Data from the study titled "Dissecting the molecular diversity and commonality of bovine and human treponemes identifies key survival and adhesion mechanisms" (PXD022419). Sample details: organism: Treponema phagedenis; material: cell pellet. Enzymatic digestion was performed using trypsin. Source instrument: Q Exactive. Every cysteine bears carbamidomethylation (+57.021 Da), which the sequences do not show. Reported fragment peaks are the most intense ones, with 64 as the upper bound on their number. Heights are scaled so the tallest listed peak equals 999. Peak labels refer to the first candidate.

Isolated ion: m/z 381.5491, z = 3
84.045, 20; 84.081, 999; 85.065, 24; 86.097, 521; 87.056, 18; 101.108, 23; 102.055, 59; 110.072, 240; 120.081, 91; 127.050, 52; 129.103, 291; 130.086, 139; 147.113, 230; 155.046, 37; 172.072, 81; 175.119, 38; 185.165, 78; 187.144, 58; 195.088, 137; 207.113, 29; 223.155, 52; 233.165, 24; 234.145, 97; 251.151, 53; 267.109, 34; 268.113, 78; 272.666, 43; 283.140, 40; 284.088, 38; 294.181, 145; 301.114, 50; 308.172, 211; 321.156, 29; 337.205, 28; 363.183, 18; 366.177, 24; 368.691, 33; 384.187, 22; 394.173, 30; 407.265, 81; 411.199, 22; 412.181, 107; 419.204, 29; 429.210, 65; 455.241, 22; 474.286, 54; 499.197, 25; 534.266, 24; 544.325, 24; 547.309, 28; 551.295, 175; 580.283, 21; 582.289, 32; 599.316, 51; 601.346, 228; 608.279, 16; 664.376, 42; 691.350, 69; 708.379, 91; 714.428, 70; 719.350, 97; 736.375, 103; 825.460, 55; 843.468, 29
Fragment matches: 147.113 y1 | 294.181 y2 | 407.265 y3 | 544.325 y4 | 272.666 y4^2+ | 601.346 y5 | 714.428 y6 | 843.468 y7 | 429.210 b4 | 599.316 b6 | 736.375 b7 | 368.691 b7^2+ | 129.103 y1-18 | 130.086 y1-17 | 825.460 y7-18 | 283.140 b3-17 | 411.199 b4-18 | 412.181 b4-17 | 582.289 b6-17 | 719.350 b7-17 | 101.108 a1 | 708.379 a7 | 172.072 GN internal | 195.088 GH internal | 223.155 HI-28 internal | 251.151 HI internal | 301.114 GNE internal | 308.172 LGH internal | 455.241 GHIF internal | 84.045 imm. E-18 | 84.081 imm. K-17 | 86.097 imm. L/I | 87.056 imm. N | 102.055 imm. E | 110.072 imm. H | 120.081 imm. F
Candidate: KGNELGHIFK, probability 0.99
Modified residues: none | Chemical formula: C52H83N15O14 | Theoretical neutral mass: 1141.6244 Da | Intensity explained: 79% | Backbone bonds with an ion: 7 of 9 | Precursor neutral mass: 1141.625 Da